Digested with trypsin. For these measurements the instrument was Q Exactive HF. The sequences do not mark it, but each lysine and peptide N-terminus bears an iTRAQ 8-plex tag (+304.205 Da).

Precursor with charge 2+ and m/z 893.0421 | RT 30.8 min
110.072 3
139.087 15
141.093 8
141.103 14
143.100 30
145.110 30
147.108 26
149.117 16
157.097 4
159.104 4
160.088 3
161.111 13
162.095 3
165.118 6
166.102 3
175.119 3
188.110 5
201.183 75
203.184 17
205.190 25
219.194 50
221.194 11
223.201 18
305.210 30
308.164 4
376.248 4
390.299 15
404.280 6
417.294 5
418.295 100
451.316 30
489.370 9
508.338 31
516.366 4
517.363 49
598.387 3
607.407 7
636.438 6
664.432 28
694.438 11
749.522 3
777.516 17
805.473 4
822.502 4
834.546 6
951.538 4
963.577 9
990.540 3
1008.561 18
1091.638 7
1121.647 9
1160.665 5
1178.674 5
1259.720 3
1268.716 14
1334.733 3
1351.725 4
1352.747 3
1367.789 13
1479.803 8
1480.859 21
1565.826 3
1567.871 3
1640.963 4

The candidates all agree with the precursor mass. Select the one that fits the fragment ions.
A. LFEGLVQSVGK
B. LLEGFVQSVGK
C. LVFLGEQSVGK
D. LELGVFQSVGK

The peptide is LVFLGEQSVGK (C). Matched b and y fragment ions: 10 for A, 10 for B, 18 for C and 10 for D.

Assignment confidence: 99%
Labelled peaks: 451.316 [y1]; 508.338 [y2]; 607.407 [y3]; 694.438 [y4]; 822.502 [y5]; 951.538 [y6]; 1008.561 [y7]; 1121.647 [y8]; 1268.716 [y9]; 1367.789 [y10]; 418.295 [b1]; 517.363 [b2]; 664.432 [b3]; 777.516 [b4]; 834.546 [b5]; 963.577 [b6]; 1091.638 [b7]; 1178.674 [b8]; 805.473 [y5-NH3]; 990.540 [y7-H2O]; 1160.665 [b8-H2O]; 1259.720 [b9-H2O]; 390.299 [a1]; 489.370 [a2]; 636.438 [a3]; 749.522 [a4]; 157.097 [int. VG]; 305.210 [whole tag]